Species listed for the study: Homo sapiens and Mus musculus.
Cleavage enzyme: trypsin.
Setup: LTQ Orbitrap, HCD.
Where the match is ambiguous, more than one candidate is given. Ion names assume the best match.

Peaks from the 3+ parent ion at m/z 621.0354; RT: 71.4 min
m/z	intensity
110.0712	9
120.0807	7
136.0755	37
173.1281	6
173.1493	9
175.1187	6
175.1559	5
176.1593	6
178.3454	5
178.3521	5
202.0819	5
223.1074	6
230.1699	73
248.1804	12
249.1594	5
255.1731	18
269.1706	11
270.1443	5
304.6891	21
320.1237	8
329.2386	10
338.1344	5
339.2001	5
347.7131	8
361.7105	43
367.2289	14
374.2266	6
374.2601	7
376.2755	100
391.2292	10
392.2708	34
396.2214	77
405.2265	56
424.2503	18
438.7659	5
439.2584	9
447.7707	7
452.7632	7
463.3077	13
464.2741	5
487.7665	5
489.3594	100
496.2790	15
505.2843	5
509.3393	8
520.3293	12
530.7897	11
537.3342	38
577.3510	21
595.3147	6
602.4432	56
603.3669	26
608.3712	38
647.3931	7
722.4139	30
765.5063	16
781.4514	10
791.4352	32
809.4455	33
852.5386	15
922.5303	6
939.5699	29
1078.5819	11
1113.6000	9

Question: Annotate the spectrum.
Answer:
  376.28 y1
  489.36 y2
  602.44 y3
  765.51 y4
  852.54 y5
  939.57 y6
  367.23 b1
  424.25 b2
  537.33 b3
  269.17 b3(2+)
  608.37 b4
  304.69 b4(2+)
  722.41 b5
  361.71 b5(2+)
  809.45 b6
  405.23 b6(2+)
  922.53 b7
  505.28 b8(2+)
  791.44 b6-H2O
  396.22 b6-H2O(2+)
  452.76 b7-H2O(2+)
  496.28 b8-H2O(2+)
  1078.58 b9-H2O
  509.34 a3
  781.45 a6
  202.08 internal NS
  320.12 internal SSY-H2O
  338.13 internal SSY
  110.07 imm(H)
  136.08 imm(Y)
  230.17 tag ion

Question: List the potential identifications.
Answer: (tmt)-HGLANSISSYLIK(tmt), secure, 99%

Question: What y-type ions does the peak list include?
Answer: y1, y2, y3, y4, y5 and y6.